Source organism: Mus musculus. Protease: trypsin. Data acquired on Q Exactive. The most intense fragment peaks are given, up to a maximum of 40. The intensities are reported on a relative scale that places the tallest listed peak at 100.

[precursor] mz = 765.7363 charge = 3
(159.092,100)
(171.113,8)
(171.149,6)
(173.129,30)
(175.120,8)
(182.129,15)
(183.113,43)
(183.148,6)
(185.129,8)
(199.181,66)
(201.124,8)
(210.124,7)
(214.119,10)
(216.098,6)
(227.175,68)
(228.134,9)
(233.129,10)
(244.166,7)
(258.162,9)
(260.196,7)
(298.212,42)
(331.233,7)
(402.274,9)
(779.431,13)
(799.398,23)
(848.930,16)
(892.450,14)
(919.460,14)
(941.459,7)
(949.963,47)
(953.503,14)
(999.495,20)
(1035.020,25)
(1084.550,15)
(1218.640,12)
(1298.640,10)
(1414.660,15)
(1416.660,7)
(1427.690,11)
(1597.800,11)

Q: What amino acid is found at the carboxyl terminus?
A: The residue is lysine (K).

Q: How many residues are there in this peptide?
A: It has 22 residues.

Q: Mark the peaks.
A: 171.113 [internal AV], 185.129 [internal LA], 199.181 [a2], 227.175 [b2], 260.196 [y2], 298.212 [b3], 331.233 [y3], 402.274 [y4], 799.398 [y15++], 848.930 [y16++], 892.450 [y17++], 941.459 [y18-NH3++], 949.963 [y18++], 953.503 [y9], 999.495 [y19++], 1035.020 [y20++], 1084.550 [y10], 1298.640 [y12], 1427.690 [y13], 1597.800 [y15]

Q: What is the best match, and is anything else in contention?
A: ILAVN(deam)SVGLEDVMHEDAVAALK (99%)

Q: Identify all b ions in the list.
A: b2 and b3.

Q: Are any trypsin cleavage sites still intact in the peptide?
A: It has none.

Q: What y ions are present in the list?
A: y2, y3, y4, y9, y10, y12, y13, y15, y16, y17, y18, y19 and y20.

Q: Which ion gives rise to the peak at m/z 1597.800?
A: For m/z 1597.800, the assignment is y15: the last 15 residues (GLEDVMHEDAVAALK), charge 1+.